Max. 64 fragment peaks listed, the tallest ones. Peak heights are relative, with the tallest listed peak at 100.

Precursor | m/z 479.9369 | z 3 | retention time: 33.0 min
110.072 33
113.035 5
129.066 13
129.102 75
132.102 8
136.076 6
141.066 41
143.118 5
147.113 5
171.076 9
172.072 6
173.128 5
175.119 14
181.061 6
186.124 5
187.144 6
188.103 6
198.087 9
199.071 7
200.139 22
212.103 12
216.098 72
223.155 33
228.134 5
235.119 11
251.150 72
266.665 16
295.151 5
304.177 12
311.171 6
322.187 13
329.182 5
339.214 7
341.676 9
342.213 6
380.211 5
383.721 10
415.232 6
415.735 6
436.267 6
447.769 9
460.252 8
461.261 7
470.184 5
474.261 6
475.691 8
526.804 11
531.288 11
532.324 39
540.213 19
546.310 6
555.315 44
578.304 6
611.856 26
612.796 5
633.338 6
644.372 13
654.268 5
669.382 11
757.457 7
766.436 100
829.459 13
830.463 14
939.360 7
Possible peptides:
1. TNLGSAKPHPIFR - 99%
Mods: none | Calculated mass: 1436.7888 Da | Explained intensity: 50% | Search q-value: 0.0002 | Protein: Guanine nucleotide exchange factor (A0A0F7SHV9) | Residues: 330-342 | Taxon: Phaffia rhodozyma | Neutral mass: 1436.789 Da
Peak labels:
* 175.119 = y1
* 322.187 = y2
* 532.324 = y4
* 266.665 = y4++
* 669.382 = y5
* 766.436 = y6
* 383.721 = y6++
* 447.769 = y7++
* 526.804 = y9++
* 555.315 = y10++
* 611.856 = y11++
* 216.098 = b2
* 329.182 = b3
* 304.177 = y2-H2O
* 546.310 = y10-H2O++
* 198.087 = b2-H2O
* 199.071 = b2-NH3
* 311.171 = b3-H2O
* 188.103 = a2
* 474.261 = parent-NH3+++
* 200.139 = internal AK
* 228.134 = internal NL
* 235.119 = internal PH
* 110.072 = imm(H)

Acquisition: Origin (species): Phaffia rhodozyma. The sample: strain: CBS 6938; material: cells; time: 12 h culture; extract: K-ε-GG ubiquitin remnant peptide enrichment. The peptides result from digestion with trypsin. MS instrument: Q Exactive HF-X | fragmentation: HCD.